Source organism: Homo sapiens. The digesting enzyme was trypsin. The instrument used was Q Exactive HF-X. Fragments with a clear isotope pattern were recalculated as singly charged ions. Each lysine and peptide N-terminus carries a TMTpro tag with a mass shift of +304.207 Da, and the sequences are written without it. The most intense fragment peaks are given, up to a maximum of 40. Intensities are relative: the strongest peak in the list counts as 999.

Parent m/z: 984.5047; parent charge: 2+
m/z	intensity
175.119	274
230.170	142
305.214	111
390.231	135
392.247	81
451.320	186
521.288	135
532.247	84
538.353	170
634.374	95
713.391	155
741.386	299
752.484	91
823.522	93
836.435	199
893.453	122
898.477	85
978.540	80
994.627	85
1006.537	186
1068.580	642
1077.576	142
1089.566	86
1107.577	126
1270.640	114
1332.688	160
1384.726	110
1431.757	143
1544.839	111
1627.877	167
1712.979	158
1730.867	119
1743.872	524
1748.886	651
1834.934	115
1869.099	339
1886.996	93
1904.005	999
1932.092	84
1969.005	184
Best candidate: SELSDGIAM(+15.99)LVAGNDR
P(correct): 0.99
Other candidates: none
Formula: C75[13C]7H139N21[15N]2O30S
Calculated monoisotopic mass: 1966.9954 Da
Explained intensity: 30%
Cleavages seen: 9 of 15
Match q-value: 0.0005
Protein match: Tripartite motif-containing protein 54 (TRIM54, Q9BYV2)
Taxon: Homo sapiens
Measured neutral mass: 1966.995 Da
Order not shown by the fragments: S4-D5, M9-V11, A12-D15
Peak annotations: [(175.119, "y1"), (532.247, "y5"), (392.247, "b1"), (521.288, "b2"), (634.374, "b3"), (836.435, "b5"), (893.453, "b6"), (1006.537, "b7"), (1077.576, "b8"), (898.477, "y9-CH4SO"), (1068.580, "y11-CH4SO"), (1270.640, "y13-CH4SO"), (978.540, "a7"), (305.214, "intact tag")]